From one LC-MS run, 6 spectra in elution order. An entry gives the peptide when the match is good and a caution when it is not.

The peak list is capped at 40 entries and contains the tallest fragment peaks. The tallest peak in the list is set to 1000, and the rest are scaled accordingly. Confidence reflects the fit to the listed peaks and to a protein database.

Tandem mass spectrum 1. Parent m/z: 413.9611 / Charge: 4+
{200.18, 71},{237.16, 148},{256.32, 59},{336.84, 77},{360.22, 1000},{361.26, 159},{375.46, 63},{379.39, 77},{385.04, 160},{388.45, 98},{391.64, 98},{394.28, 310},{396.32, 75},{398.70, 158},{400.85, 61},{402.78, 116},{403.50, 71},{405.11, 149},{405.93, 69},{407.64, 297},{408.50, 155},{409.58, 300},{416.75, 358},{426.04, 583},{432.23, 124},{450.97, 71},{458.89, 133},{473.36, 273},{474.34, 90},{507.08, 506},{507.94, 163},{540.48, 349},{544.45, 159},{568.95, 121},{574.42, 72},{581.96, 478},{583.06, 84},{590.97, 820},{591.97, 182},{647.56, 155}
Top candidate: GKHEGLMYYTLGQR (prob. 90%)
Calculated monoisotopic mass: 1651.8141 Da; Precursor mass error: +0.7 ppm; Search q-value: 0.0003
Annotation: y4(2+) 237.16 | y3 360.22 | y3 iso1 361.26 | b10(3+) 394.28 | parent-H2O(4+) 409.58 | b11(3+) 432.23 | b8(2+) 458.89 | y4 473.36 | y4 iso1 474.34 | b9(2+) 540.48 | y5 574.42 | b10-H2O(2+) 581.96 | b10(2+) 590.97 | b11(2+) 647.56

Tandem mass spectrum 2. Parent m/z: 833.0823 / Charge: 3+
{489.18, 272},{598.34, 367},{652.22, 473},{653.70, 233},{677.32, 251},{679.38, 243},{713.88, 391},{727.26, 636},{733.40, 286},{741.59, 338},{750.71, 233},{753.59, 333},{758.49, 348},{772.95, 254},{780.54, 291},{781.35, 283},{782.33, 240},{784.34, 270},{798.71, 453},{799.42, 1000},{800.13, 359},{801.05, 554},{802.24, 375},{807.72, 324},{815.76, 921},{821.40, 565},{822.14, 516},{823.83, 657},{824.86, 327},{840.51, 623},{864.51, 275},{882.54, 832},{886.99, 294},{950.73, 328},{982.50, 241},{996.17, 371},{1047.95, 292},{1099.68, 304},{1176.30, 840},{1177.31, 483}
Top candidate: LNQEIEISTGGISSSVETYDNIK (prob. 90%)
Calculated monoisotopic mass: 2496.2231 Da; Precursor mass error: +0.8 ppm; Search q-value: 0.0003
Annotation: y4 489.18 | b5 598.34 | y5 652.22 | b6 727.26 | y6 753.59 | b7 840.51 | y7 882.54 | y18(2+) 950.73 | b19-H2O(2+) 996.17 | b22(2+) 1176.30

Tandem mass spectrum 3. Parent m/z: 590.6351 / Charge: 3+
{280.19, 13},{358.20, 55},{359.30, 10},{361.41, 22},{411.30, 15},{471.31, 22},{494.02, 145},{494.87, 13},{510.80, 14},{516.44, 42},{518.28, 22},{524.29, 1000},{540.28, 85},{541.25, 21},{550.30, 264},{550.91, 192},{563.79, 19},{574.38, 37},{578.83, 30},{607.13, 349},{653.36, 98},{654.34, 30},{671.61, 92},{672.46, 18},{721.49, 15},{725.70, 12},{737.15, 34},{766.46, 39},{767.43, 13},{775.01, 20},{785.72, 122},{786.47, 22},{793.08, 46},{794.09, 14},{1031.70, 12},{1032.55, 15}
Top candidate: EAPMELIHAGFGDVVGK (prob. 90%)
Calculated monoisotopic mass: 1768.8818 Da; Precursor mass error: +0.9 ppm; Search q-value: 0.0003
Annotation: y10(2+) 494.02 | b10-H2O(2+) 516.44 | y15(3+) 524.29 | b5-H2O 540.28 | b5-H2O iso1 541.25 | y11(2+) 550.30 | y6 574.38 | y12(2+) 607.13 | b6-H2O 653.36 | b6-H2O iso1 654.34 | y13(2+) 671.61 | y14(2+) 737.15 | b7-H2O 766.46 | b7-H2O iso1 767.43 | b15-H2O(2+) 775.01 | y15(2+) 785.72

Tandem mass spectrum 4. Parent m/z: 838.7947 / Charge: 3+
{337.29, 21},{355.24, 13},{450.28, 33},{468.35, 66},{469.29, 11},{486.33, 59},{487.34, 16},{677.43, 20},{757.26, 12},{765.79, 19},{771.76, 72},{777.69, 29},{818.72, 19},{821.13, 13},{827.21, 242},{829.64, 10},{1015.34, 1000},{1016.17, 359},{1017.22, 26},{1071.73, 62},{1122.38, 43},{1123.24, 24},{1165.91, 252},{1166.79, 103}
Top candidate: ALSTIPESFEIVGPESKLEIGIGK (prob. 60%)
Annotation: b5-H2O 468.35 | b5 486.33 | y19(3+) 677.43 | y19(2+) 1015.34 | y21(2+) 1122.38 | y22(2+) 1165.91

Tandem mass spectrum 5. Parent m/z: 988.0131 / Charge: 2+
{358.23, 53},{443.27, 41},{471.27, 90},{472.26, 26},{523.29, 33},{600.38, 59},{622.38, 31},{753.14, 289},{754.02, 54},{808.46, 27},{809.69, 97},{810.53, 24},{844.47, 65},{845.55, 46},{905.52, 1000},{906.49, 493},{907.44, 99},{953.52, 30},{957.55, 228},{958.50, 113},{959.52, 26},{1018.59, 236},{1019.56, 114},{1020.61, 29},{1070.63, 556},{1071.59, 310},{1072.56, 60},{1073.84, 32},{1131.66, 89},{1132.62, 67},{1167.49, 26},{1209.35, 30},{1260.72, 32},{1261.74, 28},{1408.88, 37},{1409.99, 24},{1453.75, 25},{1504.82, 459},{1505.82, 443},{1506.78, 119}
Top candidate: VEEIPFEIIPGEVANYR (prob. 99%)
Calculated monoisotopic mass: 1974.0098 Da; Precursor mass error: +0.9 ppm; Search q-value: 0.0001
Annotation: b3 358.23 | a4 443.27 | b4 471.27 | b4 iso1 472.26 | y4 523.29 | y5 622.38 | y13(2+) 753.14 | y7 808.46 | y14(2+) 809.69 | b7 844.47 | b7 iso1 845.55 | y8 905.52 | y8 iso1 906.49 | b8 957.55 | b8 iso1 958.50 | y9 1018.59 | y9 iso1 1019.56 | b9 1070.63 | b9 iso1 1071.59 | y10 1131.66 | y10 iso1 1132.62 | y11 1260.72 | y11 iso1 1261.74 | y13 1504.82 | y13 iso1 1505.82

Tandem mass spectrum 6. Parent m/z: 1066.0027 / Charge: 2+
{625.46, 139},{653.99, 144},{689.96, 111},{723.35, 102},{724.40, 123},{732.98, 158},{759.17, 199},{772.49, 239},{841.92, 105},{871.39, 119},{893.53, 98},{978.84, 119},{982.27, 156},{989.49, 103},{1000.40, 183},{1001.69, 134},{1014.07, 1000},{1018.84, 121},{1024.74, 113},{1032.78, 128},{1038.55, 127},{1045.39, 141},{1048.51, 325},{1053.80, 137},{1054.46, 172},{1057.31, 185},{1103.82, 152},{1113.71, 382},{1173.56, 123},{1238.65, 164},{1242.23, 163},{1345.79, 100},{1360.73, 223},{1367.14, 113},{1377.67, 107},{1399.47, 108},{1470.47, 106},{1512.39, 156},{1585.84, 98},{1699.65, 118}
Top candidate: AFGLGSNEEILEVFGDDYR (prob. 90%)
Calculated monoisotopic mass: 2129.9906 Da; Precursor mass error: +0.1 ppm; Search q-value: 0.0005
Annotation: y5 625.46 | y6 772.49 | b10-NH3 1001.69 | parent-H2O(2+) 1057.31 | y9 1113.71

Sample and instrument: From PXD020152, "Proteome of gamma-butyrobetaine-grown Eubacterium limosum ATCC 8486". Organism(s): Eubacterium limosum. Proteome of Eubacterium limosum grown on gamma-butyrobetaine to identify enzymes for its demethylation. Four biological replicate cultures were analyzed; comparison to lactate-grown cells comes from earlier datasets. Experimental condition: strain: ATCC 8486; genome: CP019962.1; material: cells; treatment: gamma-butyrobetaine as growth substrate; dose: 50 mM; medium: defined anaerobic low salt medium. The proteins were cleaved with trypsin. Which instrument? Orbitrap Fusion. The fragment scans are low resolution (about ±0.5 m/z).